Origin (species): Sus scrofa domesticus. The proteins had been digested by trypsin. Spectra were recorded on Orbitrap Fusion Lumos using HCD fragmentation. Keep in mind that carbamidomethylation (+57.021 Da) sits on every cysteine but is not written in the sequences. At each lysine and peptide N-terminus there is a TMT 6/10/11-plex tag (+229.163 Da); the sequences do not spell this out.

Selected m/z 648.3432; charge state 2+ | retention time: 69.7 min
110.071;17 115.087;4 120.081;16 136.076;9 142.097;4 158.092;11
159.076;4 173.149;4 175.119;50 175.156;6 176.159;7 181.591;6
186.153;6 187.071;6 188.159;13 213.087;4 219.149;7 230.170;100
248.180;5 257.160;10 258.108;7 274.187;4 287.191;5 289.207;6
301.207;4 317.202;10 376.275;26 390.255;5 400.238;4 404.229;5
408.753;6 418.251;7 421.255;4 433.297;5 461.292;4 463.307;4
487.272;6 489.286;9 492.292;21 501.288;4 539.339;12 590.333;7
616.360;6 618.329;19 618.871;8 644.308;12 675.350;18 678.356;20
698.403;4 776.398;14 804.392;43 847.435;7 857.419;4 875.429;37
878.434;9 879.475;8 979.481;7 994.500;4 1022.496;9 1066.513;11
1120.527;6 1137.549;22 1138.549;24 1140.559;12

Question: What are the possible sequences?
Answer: STAEGEAFVR (prob. 99%)

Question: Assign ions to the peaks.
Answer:
* 120.081 = Imm-F
* 158.092 = y1-NH3+
* 159.076 = internal-EG-CO
* 175.119 = y1+
* 187.071 = internal-EG
* 230.170 = cleaved tag
* 257.160 = y2-NH3+
* 258.108 = internal-AEG
* 274.187 = y2+
* 289.207 = a1+
* 317.202 = b1+
* 390.255 = a2+
* 400.238 = b2-H2O+
* 404.229 = y3-NH3+
* 418.251 = b2+
* 421.255 = y3+
* 461.292 = a3+
* 489.286 = b3+
* 492.292 = y4+
* 590.333 = a4+
* 618.329 = b4+
* 675.350 = b5+
* 678.356 = y6+
* 776.398 = a6+
* 804.392 = b6+
* 847.435 = a7+
* 857.419 = b7-H2O+
* 875.429 = b7+
* 878.434 = y8+
* 979.481 = y9+
* 994.500 = a8+
* 1022.496 = b8+

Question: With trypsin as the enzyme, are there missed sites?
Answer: No, none.

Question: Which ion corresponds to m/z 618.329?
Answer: The ion b4+ accounts for m/z 618.329: the first 4 residues (STAE), charge 1+.